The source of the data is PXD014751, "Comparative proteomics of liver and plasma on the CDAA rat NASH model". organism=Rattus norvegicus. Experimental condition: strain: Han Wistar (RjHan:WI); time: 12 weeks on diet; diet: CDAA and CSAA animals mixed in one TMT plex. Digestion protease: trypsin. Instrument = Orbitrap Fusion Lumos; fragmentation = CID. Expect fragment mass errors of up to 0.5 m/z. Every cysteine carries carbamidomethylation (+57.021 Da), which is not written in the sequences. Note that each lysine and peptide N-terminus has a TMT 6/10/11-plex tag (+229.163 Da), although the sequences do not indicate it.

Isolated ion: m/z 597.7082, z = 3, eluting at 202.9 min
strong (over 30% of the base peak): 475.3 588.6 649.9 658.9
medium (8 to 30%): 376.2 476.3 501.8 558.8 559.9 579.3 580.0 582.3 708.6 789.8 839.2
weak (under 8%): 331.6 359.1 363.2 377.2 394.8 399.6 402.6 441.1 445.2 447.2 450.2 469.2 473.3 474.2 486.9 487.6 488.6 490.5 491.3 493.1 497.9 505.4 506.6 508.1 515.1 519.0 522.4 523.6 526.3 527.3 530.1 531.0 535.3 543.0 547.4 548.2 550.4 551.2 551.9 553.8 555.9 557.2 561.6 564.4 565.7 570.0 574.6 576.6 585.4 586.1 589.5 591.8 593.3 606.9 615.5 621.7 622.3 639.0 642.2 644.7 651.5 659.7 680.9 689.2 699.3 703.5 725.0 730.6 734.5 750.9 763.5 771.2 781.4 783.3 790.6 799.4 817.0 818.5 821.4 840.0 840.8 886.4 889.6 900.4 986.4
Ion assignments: 376.2 (y1+), 475.3 (y2+), 588.6 (y3+), 582.3 (y9++), 889.6 (b6+), 501.8 (b7++), 558.8 (b9++), 658.9 (b11++), 708.6 (b12++), 649.9 (b11-H2O++), 473.3 (a3+), 377.2 (y1+ isotope), 476.3 (y2+ isotope), 589.5 (y3+ isotope)
Top hit: LTGQIFLGGSIVK (confidence 0.98)
Mods: only the fixed ones | Molecular formula: C78[13C]8H145N17[15N]2O21 | Precursor error: -2.4 ppm | Backbone bonds with an ion: 7 of 12 | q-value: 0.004 | Taxon: Rattus norvegicus | Order not shown by the fragments: L1-Q4, I5-F6